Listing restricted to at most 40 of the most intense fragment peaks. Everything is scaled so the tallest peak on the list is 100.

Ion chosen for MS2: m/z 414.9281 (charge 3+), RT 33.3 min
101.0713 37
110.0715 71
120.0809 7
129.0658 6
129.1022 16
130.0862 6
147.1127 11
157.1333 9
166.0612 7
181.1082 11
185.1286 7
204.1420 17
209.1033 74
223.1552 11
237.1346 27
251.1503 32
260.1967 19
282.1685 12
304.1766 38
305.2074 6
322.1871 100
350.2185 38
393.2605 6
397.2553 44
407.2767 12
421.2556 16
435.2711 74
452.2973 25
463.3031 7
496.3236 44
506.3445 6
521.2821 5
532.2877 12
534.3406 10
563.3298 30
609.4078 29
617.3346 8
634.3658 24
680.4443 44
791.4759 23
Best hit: HAIIQALVHLK
Conf.: secure
Modified residues: none
Molecular formula: C58H99N17O13
Calculated mass: 1241.7608 Da
Mass error: +1.3 ppm
Share of listed intensity explained: 90%
Bonds covered: 9 of 10
Protein's organism: Homo sapiens
Neutral mass: 1241.762 Da
Residues the ladder does not order: H1-A2
Ions assigned: 101.07 (imm. Q) | 110.07 (imm. H) | 129.10 (y1-H2O) | 130.09 (y1-NH3) | 147.11 (y1) | 157.13 (int. AI-CO) | 181.11 (a2) | 185.13 (int. AI) | 209.10 (b2) | 223.16 (int. HL-CO) | 237.13 (int. VH) | 251.15 (int. HL) | 260.20 (y2) | 282.17 (b5++) | 304.18 (b3-H2O) | 305.21 (y5++) | 322.19 (b3) | 350.22 (int. LVH) | 397.26 (y3) | 407.28 (a4) | 421.26 (int. ALVH) | 435.27 (b4) | 463.30 (int. LVHL) | 496.32 (y4) | 563.33 (b5) | 609.41 (y5) | 617.33 (b6-NH3) | 634.37 (b6) | 680.44 (y6) | 791.48 (y7-NH3)

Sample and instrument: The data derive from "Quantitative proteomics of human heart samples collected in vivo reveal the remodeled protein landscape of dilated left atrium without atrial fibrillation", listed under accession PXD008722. Sampled organism(s): Homo sapiens. Sample details: material: right atrium biopsy; clinical group: mitral valve regurgitation; fraction: 6. For digestion, trypsin was used. Measured on Q Exactive (HCD).